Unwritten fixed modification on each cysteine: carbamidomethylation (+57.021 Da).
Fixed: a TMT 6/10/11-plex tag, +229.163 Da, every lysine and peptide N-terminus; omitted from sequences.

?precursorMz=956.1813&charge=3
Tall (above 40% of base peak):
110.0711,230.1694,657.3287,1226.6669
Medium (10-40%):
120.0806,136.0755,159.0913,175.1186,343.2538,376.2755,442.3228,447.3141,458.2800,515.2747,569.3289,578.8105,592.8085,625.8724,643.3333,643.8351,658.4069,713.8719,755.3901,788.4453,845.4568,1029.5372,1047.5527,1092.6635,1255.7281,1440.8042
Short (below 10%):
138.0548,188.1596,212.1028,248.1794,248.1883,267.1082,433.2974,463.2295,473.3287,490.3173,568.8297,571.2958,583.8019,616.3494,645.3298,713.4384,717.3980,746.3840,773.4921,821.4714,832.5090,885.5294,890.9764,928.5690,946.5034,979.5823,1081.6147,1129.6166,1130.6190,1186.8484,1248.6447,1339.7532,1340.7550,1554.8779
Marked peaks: 110.07 imm H; 175.12 y1; 212.10 int PN; 230.17 cleaved tag; 267.11 int HE; 343.25 b1; 458.28 b2; 583.80 b9-H2O(2+); 592.81 b9(2+); 616.35 b4; 657.33 b10(2+); 713.87 b11(2+); 717.40 b5; 755.39 b12-H2O(2+); 788.45 y7; 845.46 b6; 946.50 b7; 1029.54 b8-H2O; 1047.55 b8; 1129.62 y10; 1226.67 y11; 1339.75 y12; 1340.76 y12+i; 1440.80 y13
Proposed peptide: LDASTQTTHELTIPNNLIGCIIGR - 99%
Modifications: only the fixed ones; Calculated monoisotopic mass: 2865.5221 Da; Source protein: Poly(rC)-binding protein 1 (Pcbp1, P60335); Protein positions: 274-297; Species: Mus musculus; Precursor neutral mass: 2865.522 Da; Order not shown by the fragments: A3-S4, N15-L17, I18-G23

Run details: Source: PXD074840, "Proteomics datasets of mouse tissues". Material from Mus musculus was analysed. The sample: strain: C57BL/6N; sex: male and female mixed in TMT set. The protein sample was treated with trypsin for digestion. Instrument: Orbitrap Exploris 240; fragmentation: HCD.